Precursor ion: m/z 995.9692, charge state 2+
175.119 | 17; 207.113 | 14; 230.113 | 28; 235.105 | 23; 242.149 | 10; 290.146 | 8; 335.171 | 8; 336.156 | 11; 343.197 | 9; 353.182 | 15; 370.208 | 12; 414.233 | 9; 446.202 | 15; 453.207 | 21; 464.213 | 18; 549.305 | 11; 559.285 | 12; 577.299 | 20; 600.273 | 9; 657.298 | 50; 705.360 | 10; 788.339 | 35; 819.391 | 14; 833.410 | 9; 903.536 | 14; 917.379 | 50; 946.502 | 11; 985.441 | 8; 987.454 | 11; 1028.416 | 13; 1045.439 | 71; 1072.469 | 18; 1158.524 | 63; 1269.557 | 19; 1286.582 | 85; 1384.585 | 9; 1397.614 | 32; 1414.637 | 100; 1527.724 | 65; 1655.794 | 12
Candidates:
1. YATQLQQLQEMGFYDR 0.99
Mods: none
Molecular formula: C88H131N23O28S
Monoisotopic mass: 1989.9255 Da
Precursor error: -0.8 ppm
Matched intensity: 93%
Precursor neutral mass: 1989.924 Da
Explained peaks: 175.119: y1, 290.146: y2, 453.207: y3, 600.273: y4, 657.298: y5, 788.339: y6, 917.379: y7, 1045.439: y8, 1158.524: y9, 1286.582: y10, 1414.637: y11, 1527.724: y12, 1655.794: y13, 235.105: b2, 336.156: b3, 464.213: b4, 577.299: b5, 705.360: b6, 833.410: b7, 946.502: b8, 1028.416: y8-NH3, 1269.557: y10-NH3, 1397.614: y11-NH3, 819.391: y13-H2O++, 446.202: b4-H2O, 559.285: b5-H2O, 207.113: a2, 549.305: a5, 987.454: precursor-NH3++, 230.113: int TQ, 242.149: int QL, 343.197: int TQL, 370.208: int QLQ, 414.233: int ATQL

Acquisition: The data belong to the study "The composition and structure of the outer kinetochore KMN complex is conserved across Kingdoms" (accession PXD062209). Taxonomy: Arabidopsis thaliana. Experimental condition: material: cell suspension culture; extract: GSrhino affinity purification, on-bead digest. The proteins underwent trypsin digestion. Data acquired on Q Exactive.